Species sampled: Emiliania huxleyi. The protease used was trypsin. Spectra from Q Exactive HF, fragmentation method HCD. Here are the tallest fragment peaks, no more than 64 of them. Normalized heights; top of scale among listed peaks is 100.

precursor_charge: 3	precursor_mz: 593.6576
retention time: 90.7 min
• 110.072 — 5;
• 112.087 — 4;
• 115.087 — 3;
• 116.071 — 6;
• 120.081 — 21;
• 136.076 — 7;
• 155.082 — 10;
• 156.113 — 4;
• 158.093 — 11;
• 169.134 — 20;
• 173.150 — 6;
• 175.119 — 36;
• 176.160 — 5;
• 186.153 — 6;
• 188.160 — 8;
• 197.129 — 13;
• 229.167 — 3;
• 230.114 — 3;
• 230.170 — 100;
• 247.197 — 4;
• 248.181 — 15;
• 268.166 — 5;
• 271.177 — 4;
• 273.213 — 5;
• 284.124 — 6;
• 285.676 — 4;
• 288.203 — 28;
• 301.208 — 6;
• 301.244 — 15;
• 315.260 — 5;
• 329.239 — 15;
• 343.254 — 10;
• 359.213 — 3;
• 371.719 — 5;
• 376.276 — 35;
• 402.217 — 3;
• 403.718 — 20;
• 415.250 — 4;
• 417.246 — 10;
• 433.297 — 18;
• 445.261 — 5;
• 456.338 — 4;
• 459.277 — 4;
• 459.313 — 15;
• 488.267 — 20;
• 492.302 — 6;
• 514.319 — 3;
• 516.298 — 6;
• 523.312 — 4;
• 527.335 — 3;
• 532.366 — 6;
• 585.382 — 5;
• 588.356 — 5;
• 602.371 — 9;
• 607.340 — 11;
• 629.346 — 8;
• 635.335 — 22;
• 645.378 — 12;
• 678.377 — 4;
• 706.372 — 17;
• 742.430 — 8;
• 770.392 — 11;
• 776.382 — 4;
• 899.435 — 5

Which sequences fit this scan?
[TMT6plex]-GSNFAPVAPGEM[Oxidation]K[TMT6plex]
Probability correct: 0.99

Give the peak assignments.
whole tag at 230.170 | y1 at 376.276 | b4 at 635.335 | imm(F) at 120.081 | b3 at 488.267 | y5^2+ at 403.718 | b5 at 706.372 | y2-64 at 459.313 | y4-64 at 645.378 | a4 at 607.340 | y5-64 at 742.430 | y3-64 at 588.356 | y5-64^2+ at 371.719 | a5 at 678.377 | y2 at 523.312

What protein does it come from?
C2 domain-containing protein (EMIHUDRAFT_111026, R1FHL7), residues 132 to 144.